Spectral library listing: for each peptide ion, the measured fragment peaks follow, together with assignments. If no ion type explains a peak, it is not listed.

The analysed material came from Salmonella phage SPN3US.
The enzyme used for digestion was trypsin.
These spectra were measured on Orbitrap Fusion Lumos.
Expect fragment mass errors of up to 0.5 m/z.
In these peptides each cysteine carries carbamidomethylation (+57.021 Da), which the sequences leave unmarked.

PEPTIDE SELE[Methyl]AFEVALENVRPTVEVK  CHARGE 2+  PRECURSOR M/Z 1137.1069
m/z 129.13 intensidad 27 = y1-H2O
m/z 147.09 intensidad 32 = y1
m/z 189.09 intensidad 22 = a2
m/z 217.07 intensidad 99 = b2
m/z 229.08 intensidad 30 = y2-NH3
m/z 246.22 intensidad 27 = y2
m/z 312.09 intensidad 24 = b3-H2O
m/z 330.13 intensidad 100 = b3
m/z 455.10 intensidad 36 = b4-H2O
m/z 473.26 intensidad 37 = b4
m/z 526.20 intensidad 38 = b5-H2O
m/z 544.17 intensidad 37 = b5
m/z 672.31 intensidad 28 = y6
m/z 691.32 intensidad 24 = b6
m/z 828.48 intensidad 36 = y7
m/z 1041.48 intensidad 38 = y9
m/z 1170.54 intensidad 43 = y10
m/z 1283.59 intensidad 38 = y11
m/z 1354.58 intensidad 51 = y12
m/z 1453.70 intensidad 21 = y13
Confidence: 90%

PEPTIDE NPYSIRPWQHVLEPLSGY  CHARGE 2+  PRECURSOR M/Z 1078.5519
m/z 109.99 intensidad 48 = imm. H
m/z 136.13 intensidad 20 = imm. Y
m/z 182.10 intensidad 15 = y1
m/z 326.15 intensidad 31 = y3
m/z 375.17 intensidad 13 = b3
m/z 439.24 intensidad 12 = y4
m/z 462.09 intensidad 11 = b4
m/z 536.19 intensidad 100 = y5
m/z 537.23 intensidad 34 = y5 isotope
m/z 572.21 intensidad 9 = y10(2+) or b9(2+)
m/z 640.58 intensidad 100 = b10(2+)
m/z 690.24 intensidad 41 = b11(2+)
m/z 731.33 intensidad 20 = b6
m/z 811.40 intensidad 50 = b7-NH3
m/z 1142.43 intensidad 26 = b9 or y10
Confidence: 99%